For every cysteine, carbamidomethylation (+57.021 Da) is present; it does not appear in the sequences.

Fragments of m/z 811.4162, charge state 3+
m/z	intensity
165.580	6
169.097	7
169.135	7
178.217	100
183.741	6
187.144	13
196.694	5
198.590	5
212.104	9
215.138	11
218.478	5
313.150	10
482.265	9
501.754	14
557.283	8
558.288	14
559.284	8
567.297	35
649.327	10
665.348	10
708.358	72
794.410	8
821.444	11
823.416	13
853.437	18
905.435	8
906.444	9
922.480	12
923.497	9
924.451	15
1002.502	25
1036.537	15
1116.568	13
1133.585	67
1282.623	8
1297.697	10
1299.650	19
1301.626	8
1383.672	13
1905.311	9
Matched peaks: 482.27 (y4+) | 708.36 (y6+) | 821.44 (y7+) | 922.48 (y8+) | 1036.54 (y9+) | 1133.59 (y10+) | 567.30 (y10++) | 1383.67 (y12+) | 853.44 (b7+) | 1299.65 (b11+) | 1116.57 (y10-NH3+) | 558.29 (y10-H2O++) | 1002.50 (y17-H2O++) | 1282.62 (b11-NH3+) | 169.10 (internal PA) | 187.14 (internal TL-CO) | 212.10 (internal PN) | 215.14 (internal TL) | 313.15 (internal PNT)
Best match: LPAEEK(gg)APVSYPNTLPESFTK [0.90]
PTMs: a diglycine remnant of ubiquitin on K6 | Formula: C110H170N26O36 | Mass error: -0.1 ppm | Matched intensity: 58% | Bonds covered: 8 of 20 | Protein match: Negative elongation factor B (NELFB, Q8WX92) | Protein positions: 393-413 | Precursor neutral mass: 2431.227 Da

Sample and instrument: Sampled organism(s): Homo sapiens. The sample: strain: HEK293T; material: cells; genotype: mysterin RING finger mutant (H4014N) overexpression; extract: K-ε-GG ubiquitin remnant peptide enrichment. Protease for the digest: trypsin. The peptide ions were fragmented by HCD; the mass spectrometer was Orbitrap Fusion Lumos.